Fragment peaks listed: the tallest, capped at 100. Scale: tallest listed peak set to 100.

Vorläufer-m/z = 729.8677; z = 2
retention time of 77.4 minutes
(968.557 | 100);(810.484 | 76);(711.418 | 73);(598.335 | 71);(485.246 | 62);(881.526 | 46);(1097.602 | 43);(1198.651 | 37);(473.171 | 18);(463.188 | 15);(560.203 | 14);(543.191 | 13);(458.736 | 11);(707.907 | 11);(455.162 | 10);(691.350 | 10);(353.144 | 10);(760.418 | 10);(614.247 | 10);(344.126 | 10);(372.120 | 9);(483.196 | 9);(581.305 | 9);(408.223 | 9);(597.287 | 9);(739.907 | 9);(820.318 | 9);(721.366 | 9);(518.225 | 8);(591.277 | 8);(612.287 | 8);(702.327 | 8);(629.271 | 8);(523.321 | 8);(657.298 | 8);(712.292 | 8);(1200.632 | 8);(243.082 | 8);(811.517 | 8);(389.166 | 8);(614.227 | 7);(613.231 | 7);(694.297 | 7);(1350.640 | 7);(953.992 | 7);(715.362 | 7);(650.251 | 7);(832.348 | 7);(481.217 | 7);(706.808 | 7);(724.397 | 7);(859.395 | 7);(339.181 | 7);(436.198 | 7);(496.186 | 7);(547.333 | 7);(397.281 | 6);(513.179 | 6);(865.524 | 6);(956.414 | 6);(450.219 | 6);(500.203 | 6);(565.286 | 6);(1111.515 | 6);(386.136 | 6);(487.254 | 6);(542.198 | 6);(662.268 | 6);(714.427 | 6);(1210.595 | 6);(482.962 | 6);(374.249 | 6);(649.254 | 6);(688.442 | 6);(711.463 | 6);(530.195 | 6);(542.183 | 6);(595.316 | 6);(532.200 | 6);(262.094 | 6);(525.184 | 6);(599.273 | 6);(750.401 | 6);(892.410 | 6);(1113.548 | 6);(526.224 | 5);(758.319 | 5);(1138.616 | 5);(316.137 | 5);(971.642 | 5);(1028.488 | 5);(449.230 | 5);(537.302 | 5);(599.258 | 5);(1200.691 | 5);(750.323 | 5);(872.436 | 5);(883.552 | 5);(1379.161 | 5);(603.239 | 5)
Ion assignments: 243.082 (b2-H2O), 344.126 (b3-H2O), 389.166 (int. TESA), 397.281 (int. AVLL), 473.171 (b4-H2O), 485.246 (y3), 560.203 (b5-H2O), 581.305 (y4-NH3), 598.335 (y4), 649.254 (b6), 711.418 (y5), 721.366 (parent-NH3^2+), 810.484 (y6), 881.526 (y7), 968.557 (y8), 1097.602 (y9), 1198.651 (y10)
Ranked matches:
* EMTESAVLLFYR: high, 99%
Mods: none
Precursor error: -1.1 ppm
Bond coverage: 8 of 11
Protein: Intelectin 1 (LOC116040417, A0A8C9ZZQ2)
Location: 345-356
Measured neutral mass: 1457.721 Da

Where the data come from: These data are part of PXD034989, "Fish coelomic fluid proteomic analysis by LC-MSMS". Proteins were subjected to digestion with trypsin. The instrument was timsTOF Pro.